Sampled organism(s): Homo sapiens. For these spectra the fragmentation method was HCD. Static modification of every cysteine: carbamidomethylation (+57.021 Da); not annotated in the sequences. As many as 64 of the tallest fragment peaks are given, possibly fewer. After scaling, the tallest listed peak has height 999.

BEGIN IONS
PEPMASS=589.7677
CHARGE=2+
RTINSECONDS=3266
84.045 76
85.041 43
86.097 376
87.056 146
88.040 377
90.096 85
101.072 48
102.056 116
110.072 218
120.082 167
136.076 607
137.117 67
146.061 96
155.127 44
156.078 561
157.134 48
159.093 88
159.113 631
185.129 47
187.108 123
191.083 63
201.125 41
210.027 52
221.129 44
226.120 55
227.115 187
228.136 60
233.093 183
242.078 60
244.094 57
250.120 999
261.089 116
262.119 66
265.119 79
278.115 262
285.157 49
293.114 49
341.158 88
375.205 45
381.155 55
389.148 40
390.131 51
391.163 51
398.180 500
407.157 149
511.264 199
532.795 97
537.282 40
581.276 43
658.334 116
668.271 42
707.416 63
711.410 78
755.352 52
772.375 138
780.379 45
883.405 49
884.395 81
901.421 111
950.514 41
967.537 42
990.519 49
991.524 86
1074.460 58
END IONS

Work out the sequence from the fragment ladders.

Given a precursor m/z of 589.7677 and a charge of 2+, the neutral mass equals 1177.521 Da.

From the C-terminus, the y series, with water plus one proton (19.018) as its origin:
y1 156.078: +137.060 = H
y2 227.115: +71.037 = A
y3 341.158: +114.043 = N
y4 398.180: +57.022 = G
y5 511.264: +113.084 = L/I
y6 658.334: +147.070 = F
y7 772.375: +114.041 = N
y8 901.421: +129.046 = E
Going from the last y ion to the whole peptide (MH+): 277.11 = perhaps N + Y (order unknown)

In the b series, reading runs from the N-terminus and begins at a proton (1.007):
b2 278.115: +277.108 = perhaps N + Y (order unknown)
b3 407.157: +129.042 = E
b5 668.271: +261.114 = perhaps F + N (order unknown)

From these steps alone: [277.108]ENFLGNAH. Any L could be I.

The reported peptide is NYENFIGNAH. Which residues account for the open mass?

The gap of 277.108 is NY, calculated 277.106.
Whole peptide: calculated 1177.515 Da, measured 1177.521.

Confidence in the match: confident, 99%
Assignments: 156.08 y1 | 227.12 y2 | 341.16 y3 | 398.18 y4 | 511.26 y5 | 658.33 y6 | 772.38 y7 | 901.42 y8 | 278.12 b2 | 407.16 b3 | 668.27 b5 | 381.16 y4-NH3 | 755.35 y7-NH3 | 883.41 y8-H2O | 884.40 y8-NH3 | 261.09 b2-NH3 | 389.15 b3-H2O | 390.13 b3-NH3 | 87.06 a1 | 250.12 a2 | 244.09 EN internal | 262.12 NF internal | 265.12 YE-CO internal | 285.16 IGN internal | 293.11 YE internal | 375.21 NFI internal | 391.16 ENF internal | 84.05 imm. E-H2O | 86.10 imm. L/I | 102.06 imm. E | 110.07 imm. H | 120.08 imm. F | 136.08 imm. Y